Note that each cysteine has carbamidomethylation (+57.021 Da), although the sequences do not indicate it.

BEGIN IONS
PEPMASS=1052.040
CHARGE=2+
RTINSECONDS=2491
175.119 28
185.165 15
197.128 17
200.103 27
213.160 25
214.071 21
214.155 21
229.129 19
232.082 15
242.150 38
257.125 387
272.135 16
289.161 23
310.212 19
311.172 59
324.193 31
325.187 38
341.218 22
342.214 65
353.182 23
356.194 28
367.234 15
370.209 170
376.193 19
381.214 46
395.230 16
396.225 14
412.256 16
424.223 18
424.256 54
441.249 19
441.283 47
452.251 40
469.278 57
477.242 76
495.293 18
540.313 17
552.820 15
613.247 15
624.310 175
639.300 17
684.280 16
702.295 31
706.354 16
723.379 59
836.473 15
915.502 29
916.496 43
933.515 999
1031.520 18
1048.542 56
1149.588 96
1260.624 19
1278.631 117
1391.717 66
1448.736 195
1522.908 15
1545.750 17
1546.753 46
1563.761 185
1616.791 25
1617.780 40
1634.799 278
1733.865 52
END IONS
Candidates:
  GAQLVADGLETDPIVFTSNR: very strong
PTMs: none
Share of listed intensity explained: 86%
Bond coverage: 16 of 19
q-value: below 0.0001
From protein: T9SS C-terminal target domain-containing protein (Fjoh_0983, A5FL97)
Taxon: Flavobacterium johnsoniae
Neutral mass: 2102.065 Da
Peak annotations: 175.119 [y1], 185.165 [int LV-CO], 200.103 [int AQ], 213.160 [int LV], 214.155 [int QL-CO], 229.129 [a3], 242.150 [int QL], 257.125 [b3], 272.135 [y2-NH3], 289.161 [y2], 310.212 [int PIV], 341.218 [int QLV], 342.214 [a4], 353.182 [b4-NH3], 370.209 [b4], 376.193 [y3], 412.256 [int AQLV], 441.283 [a5], 452.251 [b5-NH3], 469.278 [b5], 477.242 [y4], 540.313 [b6], 624.310 [y5], 706.354 [y6-NH3], 723.379 [y6], 915.502 [y8-H2O], 916.496 [y8-NH3], 933.515 [y8], 1031.520 [y9-NH3], 1048.542 [y9], 1149.588 [y10], 1260.624 [y11-H2O], 1278.631 [y11], 1391.717 [y12], 1448.736 [y13], 1545.750 [y14-H2O], 1563.761 [y14], 1616.791 [y15-H2O], 1617.780 [y15-NH3], 1634.799 [y15], 1733.865 [y16]

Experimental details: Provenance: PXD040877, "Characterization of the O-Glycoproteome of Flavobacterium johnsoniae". Species of origin: Flavobacterium johnsoniae UW101. Recorded for this sample: strain: UW101; extract: SDS-PAGE gel bands, trypsin digest. The proteins underwent trypsin digestion. What were the spectra measured on? Orbitrap Fusion Lumos.